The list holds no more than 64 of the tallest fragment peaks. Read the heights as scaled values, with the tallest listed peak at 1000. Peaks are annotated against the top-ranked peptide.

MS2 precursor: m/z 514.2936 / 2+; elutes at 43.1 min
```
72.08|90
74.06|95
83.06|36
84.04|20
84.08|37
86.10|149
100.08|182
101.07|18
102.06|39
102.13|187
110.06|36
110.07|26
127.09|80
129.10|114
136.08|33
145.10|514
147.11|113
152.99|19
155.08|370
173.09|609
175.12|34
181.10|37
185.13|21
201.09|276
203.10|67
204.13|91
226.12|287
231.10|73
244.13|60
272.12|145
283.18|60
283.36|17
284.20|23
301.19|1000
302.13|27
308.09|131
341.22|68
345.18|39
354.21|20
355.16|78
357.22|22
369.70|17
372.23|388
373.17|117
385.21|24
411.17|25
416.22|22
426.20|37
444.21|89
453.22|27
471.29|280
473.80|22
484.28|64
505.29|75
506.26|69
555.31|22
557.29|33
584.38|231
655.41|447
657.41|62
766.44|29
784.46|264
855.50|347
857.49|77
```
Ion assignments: 147.11 [y1 +K], 204.13 [y2 +G], 301.19 [y3 +P], 372.23 [y4 +A], 471.29 [y5 +V], 584.38 [y6 +I], 655.41 [y7 +A], 784.46 [y8 +E], 855.50 [y9 +A], 173.09 [b2 +AT], 244.13 [b3 +A], 373.17 [b4 +E], 444.21 [b5 +A], 557.29 [b6 +I], 129.10 [y1-18], 283.18 [y3-18], 354.21 [y4-18], 766.44 [y8-18], 155.08 [b2-18], 226.12 [b3-18], 355.16 [b4-18], 426.20 [b5-18], 145.10 [a2], 345.18 [a4], 505.29 [precursor-18^2], 185.13 [internal AI], 201.09 [internal AE], 272.12 [internal AEA], 284.20 [internal AIV], 302.13 [internal TAE], 385.21 [internal AEAI], 72.08 [V immonium], 74.06 [T immonium], 84.04 [E-18 immonium], 84.08 [K-17 immonium], 86.10 [L/I immonium], 102.06 [E immonium]
Sequence: ATAEAIVAPGK, almost certain, 99%
Modified residues: none
Elemental formula: C45H78N12O15
Calculated mass: 1026.5710 Da
Explained intensity: 82%
Bond coverage: 9 of 10
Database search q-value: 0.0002
Protein: Fructose-bisphosphate aldolase (IscW_ISCW011371, B7Q5H9)
Position in protein: 18-28
Organism: Ixodes scapularis
Observed mass: 1026.573 Da

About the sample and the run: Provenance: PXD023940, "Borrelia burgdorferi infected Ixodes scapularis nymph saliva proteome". Recorded for this sample: organism: Ixodes scapularis; material: saliva. Protein digestion was performed with trypsin. Mass spectrometer used: Q Exactive.